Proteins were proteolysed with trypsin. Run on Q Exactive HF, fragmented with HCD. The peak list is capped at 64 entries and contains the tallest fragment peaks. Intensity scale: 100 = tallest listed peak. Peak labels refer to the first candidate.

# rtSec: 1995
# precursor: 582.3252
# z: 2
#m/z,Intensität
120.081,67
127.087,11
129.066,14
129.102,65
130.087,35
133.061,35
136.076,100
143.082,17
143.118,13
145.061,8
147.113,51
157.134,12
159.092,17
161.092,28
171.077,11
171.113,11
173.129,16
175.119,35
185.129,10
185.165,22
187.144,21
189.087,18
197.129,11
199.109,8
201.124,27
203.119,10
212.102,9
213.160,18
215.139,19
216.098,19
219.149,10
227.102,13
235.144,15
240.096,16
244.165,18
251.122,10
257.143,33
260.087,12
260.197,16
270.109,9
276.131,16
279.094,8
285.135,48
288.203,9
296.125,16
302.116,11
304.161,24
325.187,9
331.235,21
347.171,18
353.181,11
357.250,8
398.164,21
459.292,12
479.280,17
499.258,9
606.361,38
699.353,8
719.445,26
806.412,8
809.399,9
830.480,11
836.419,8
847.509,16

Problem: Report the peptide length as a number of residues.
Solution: The peptide is 10 residues long.

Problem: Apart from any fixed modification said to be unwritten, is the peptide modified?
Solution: No modifications to list.

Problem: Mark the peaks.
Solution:
y1 +K	147.113
y2 +I	260.197
y3 +A	331.235
y4 +Q	459.292
y5 +F	606.361
y6 +I	719.445
y7 +Q	847.509
b2 +TS	189.087
y1-H2O	129.102
y1-NH3	130.087
y7-NH3	830.480
b2-H2O	171.077
a2	161.092
internal-FQA	347.171
F immonium	120.081

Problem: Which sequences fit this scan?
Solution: TSQQIFQAIK [near certain, 99%]